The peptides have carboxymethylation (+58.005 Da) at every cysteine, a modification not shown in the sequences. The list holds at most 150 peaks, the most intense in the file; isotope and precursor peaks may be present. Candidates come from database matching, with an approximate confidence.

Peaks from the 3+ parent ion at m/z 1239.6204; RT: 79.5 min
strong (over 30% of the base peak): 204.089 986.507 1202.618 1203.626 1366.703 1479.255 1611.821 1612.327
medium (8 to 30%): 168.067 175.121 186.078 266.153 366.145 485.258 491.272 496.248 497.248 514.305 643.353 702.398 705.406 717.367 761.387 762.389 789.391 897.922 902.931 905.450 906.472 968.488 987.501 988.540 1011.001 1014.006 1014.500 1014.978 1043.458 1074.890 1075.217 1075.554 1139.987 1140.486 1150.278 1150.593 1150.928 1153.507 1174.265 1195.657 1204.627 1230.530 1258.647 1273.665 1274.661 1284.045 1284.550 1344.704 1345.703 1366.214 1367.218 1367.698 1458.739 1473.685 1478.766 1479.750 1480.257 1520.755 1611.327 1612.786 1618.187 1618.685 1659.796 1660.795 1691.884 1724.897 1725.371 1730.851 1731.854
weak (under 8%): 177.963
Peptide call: TPAPEPPAPGAPPKPADVPAQAGEEAAPSIFDEPLER
Confidence: high
PTMs: none; Elemental formula: C166H254N42O55; Share of listed intensity explained: 45%; Backbone bonds with an ion: 13 of 36; Precursor neutral mass: 3715.839 Da
Annotated peaks:
y10: 1202.618
y10 isotope: 1203.626
b11: 986.507
y32 2+ isotope: 1611.821
y32 2+ 2nd isotope: 1612.327
y5: 643.353
b5: 496.248
y15: 1659.796
b8: 761.387
y19 2+ isotope: 1014.500
y11: 1273.665
y26 2+: 1366.214
y29 2+: 1478.766
y32 2+: 1611.327
y11 isotope: 1274.661
y1: 175.121
y4: 514.305
y12 isotope: 1345.703
y12: 1344.704
y19 2+: 1014.006
b5 isotope: 497.248
y16 isotope: 1731.854
y16: 1730.851
y10 2nd isotope: 1204.627
b8 isotope: 762.389
y15 isotope: 1660.795
y7: 905.450
internal PPAPGA: 491.272
b11-H2O: 968.488
internal PAP: 266.153

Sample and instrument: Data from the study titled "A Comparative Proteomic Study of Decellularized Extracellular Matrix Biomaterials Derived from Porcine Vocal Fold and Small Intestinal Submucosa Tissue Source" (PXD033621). Taxonomy: Sus scrofa. Sample details: material: small intestinal submucosa; treatment: decellularized (commercial). Proteolysis: trypsin. Instrument used: Orbitrap Fusion.